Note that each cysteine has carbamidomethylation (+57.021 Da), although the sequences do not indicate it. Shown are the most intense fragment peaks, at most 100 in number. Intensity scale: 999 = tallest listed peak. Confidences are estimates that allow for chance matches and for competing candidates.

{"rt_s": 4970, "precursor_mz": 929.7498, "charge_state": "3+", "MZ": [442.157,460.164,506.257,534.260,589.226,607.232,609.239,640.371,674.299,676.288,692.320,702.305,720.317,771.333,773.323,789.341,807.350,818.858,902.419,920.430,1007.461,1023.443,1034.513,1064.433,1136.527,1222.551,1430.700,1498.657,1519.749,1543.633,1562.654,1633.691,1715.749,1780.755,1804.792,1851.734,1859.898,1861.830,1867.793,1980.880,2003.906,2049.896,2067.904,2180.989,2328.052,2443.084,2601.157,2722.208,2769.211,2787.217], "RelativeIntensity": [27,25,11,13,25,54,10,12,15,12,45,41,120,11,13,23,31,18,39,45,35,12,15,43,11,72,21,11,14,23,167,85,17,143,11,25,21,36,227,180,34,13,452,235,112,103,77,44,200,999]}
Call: GEGTDFLSLSFAPNTWHSM[+15.9949]CATWR
Conf.: 0.99
Modified residues: oxidation on M19
Elemental formula: C123H175N33O38S2
Monoisotopic mass: 2786.2217 Da
Precursor mass error: +2.1 ppm
Cleavages seen: 12 of 23
Labelled peaks:
- 1064.433: y8
- 676.288: y10^2+
- 1562.654: y12
- 1633.691: y13
- 1780.755: y14
- 1867.793: y15
- 1980.880: y16
- 2067.904: y17
- 2180.989: y18
- 2328.052: y19
- 2443.084: y20
- 2601.157: y22
- 460.164: b5
- 607.232: b6
- 720.317: b7
- 807.350: b8
- 920.430: b9
- 1007.461: b10
- 1498.657: y12-64
- 773.323: y12-17^2+
- 2003.906: y17-64
- 2049.896: y17-18
- 442.157: b5-18
- 589.226: b6-18
- 702.305: b7-18
- 789.341: b8-18
- 902.419: b9-18
- 1136.527: b11-18
- 692.320: a7
- 2787.217: prec

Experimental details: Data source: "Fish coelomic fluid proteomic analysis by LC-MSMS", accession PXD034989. The protease here was trypsin. Source instrument: timsTOF Pro.